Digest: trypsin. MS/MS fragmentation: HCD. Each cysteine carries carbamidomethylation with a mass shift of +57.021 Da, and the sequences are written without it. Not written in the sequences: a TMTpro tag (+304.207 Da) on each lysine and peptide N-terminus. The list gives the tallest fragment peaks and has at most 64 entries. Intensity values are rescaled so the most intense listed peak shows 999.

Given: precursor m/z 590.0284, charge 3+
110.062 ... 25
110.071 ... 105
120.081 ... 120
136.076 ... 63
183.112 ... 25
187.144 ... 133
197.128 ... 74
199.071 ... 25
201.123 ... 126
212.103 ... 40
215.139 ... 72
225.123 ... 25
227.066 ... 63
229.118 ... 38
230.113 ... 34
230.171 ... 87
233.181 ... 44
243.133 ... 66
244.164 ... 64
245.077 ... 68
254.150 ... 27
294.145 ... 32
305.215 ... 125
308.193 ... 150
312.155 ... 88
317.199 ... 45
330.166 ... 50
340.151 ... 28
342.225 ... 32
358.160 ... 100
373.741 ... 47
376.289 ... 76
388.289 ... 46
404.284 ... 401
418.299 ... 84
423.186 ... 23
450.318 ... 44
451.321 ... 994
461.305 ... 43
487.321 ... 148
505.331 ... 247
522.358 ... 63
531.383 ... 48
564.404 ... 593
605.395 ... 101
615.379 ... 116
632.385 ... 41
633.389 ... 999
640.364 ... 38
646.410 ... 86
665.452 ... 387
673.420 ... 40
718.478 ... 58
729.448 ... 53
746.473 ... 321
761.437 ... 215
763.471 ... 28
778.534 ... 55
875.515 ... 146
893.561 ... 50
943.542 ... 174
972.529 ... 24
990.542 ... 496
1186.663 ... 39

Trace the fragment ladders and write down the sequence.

The uncharged mass of the precursor at m/z 590.0284 (3+) is 1767.063 Da.

y ions in order from the C-terminus, measured from water plus a proton (19.018):
y1 451.321: +432.303 = K(+304.21)
y2 564.404: +113.083 = L/I
y3 665.452: +101.048 = T
y4 778.534: +113.082 = L/I
y5 893.561: +115.027 = D
Last y ion to MH+: 874.51 = an open gap

For the b series, read from the N-terminus and start from a proton (1.007):
b1 404.284: +403.277 = V with the terminal +304.21
b2 505.331: +101.047 = T
b3 633.389: +128.058 = Q
b4 746.473: +113.084 = L/I
b5 875.515: +129.042 = E
b6 990.542: +115.027 = D

Assigned peptide VTQLEDLTLK, theoretical mass 1767.064 Da. Note that the steps do not separate L from I.

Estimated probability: 99%
Matched peaks:
  187.14 internal-LT-CO
  197.13 internal-LT-H2O
  201.12 internal-DL-CO
  212.10 internal-TQ-H2O
  215.14 internal-LT
  225.12 internal-LE-H2O
  227.07 internal-ED-H2O
  229.12 internal-DL
  230.11 internal-TQ
  243.13 internal-LE
  245.08 internal-ED
  305.22 tag ion
  312.16 internal-DLT-H2O
  330.17 internal-DLT
  340.15 internal-LED-H2O
  358.16 internal-LED
  376.29 a1
  404.28 b1
  451.32 y1
  487.32 b2-H2O
  505.33 b2
  564.40 y2
  605.40 a3
  615.38 b3-H2O
  633.39 b3
  665.45 y3
  718.48 a4
  729.45 b4-NH3
  746.47 b4
  778.53 y4
  875.52 b5
  893.56 y5
  972.53 b6-H2O
  990.54 b6
  1186.66 b8-H2O